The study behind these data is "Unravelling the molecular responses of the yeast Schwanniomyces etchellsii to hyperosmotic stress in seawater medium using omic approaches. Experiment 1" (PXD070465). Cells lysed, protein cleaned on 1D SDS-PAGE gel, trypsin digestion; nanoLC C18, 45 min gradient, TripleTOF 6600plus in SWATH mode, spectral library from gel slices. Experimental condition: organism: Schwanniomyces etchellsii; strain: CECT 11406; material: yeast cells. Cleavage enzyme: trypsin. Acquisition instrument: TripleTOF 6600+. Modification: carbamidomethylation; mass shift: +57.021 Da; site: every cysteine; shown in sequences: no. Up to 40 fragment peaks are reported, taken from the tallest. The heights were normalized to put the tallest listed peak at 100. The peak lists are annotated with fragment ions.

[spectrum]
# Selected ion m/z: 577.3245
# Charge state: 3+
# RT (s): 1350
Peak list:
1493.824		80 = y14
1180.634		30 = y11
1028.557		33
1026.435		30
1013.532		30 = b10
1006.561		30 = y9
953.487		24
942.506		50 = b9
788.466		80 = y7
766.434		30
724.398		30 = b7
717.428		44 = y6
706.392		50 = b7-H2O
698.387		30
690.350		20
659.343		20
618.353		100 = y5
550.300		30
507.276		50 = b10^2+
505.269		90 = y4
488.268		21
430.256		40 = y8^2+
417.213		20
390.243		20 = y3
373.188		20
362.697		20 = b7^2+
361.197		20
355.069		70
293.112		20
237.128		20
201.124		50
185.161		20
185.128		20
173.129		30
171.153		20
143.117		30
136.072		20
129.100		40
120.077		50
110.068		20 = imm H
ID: HVVITSSFAAVLDSKR, confident
Mods: none; Chemical formula: C77H128N22O23; Precursor error: -0.3 ppm; Bonds covered: 9 of 15